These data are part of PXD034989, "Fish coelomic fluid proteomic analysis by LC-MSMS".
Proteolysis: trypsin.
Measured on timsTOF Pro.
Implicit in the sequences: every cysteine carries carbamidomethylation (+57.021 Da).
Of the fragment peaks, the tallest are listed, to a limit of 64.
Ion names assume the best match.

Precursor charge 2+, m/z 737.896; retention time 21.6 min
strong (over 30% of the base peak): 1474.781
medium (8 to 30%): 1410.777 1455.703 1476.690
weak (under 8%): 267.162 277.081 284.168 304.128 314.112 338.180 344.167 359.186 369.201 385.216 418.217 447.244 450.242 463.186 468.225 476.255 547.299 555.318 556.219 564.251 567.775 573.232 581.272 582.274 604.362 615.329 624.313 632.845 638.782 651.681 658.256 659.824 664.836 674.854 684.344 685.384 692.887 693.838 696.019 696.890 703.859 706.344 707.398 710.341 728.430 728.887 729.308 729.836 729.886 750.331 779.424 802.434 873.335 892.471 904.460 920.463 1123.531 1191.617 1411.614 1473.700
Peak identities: 284.168 = y2, 385.216 = y3, 555.318 = y5, 664.836 = b12^2, 728.887 = parent-18^2, 920.463 = b8, 1191.617 = b11
Proposed peptide: RPSAYM(+15.99)VVLGTHK
Confidence: 90%
Theoretical neutral mass: 1473.7762 Da
Protein: Plasminogen (LOC115174819, A0A673Z8P0)
Neutral mass: 1473.777 Da
Order not fixed by the main ion series: R1-V8, L9-G10